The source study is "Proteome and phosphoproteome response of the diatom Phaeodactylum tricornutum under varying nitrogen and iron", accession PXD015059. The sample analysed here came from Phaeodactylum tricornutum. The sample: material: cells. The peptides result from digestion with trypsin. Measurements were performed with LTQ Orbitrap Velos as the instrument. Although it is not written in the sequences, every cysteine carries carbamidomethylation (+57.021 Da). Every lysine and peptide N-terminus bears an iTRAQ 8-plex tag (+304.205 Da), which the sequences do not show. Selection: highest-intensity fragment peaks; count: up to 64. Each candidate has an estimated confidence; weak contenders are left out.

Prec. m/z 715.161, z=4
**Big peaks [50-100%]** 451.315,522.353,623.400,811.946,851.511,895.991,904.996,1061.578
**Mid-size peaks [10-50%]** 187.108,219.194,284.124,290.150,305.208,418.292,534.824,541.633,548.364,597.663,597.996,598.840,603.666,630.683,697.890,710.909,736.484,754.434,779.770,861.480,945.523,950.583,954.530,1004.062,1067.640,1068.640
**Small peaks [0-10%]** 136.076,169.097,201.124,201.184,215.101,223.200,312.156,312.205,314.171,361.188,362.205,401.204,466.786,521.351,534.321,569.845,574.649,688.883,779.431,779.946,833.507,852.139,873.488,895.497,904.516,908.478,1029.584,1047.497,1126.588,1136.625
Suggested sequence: ITGM(ox)AFRVPTIDVSVVDLTAK (confidence 0.99)
Calculated monoisotopic mass: 2856.6244 Da | Share of listed intensity explained: 75% | Cleavages seen: 13 of 20 | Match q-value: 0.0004 | Protein: Glyceraldehyde-3-phosphate dehydrogenase (GapC1, Q9M7R4) | Location: 267-287 | Taxon: Phaeodactylum tricornutum | Measured neutral mass: 2856.615 Da
Annotated peaks:
- int(VS-H2O), 169.097
- int(VS), 187.108
- int(DV), 215.101
- y3++, 312.205
- int(VVD), 314.171
- int(DVSV), 401.204
- b1, 418.292
- y1, 451.315
- y6-H2O++, 466.786
- y2, 522.353
- a3, 548.364
- b8++, 598.840
- y3, 623.400
- b10-H2O++, 688.883
- b10++, 697.890
- p-NH3++++, 710.909
- y4, 736.484
- b11++, 754.434
- b12++, 811.946
- y5-H2O, 833.507
- y5, 851.511
- b13++, 861.480
- b14-H2O++, 895.991
- b14++, 904.996
- b15-H2O++, 945.523
- y6, 950.583
- b15++, 954.530
- b16++, 1004.062
- b17++, 1061.578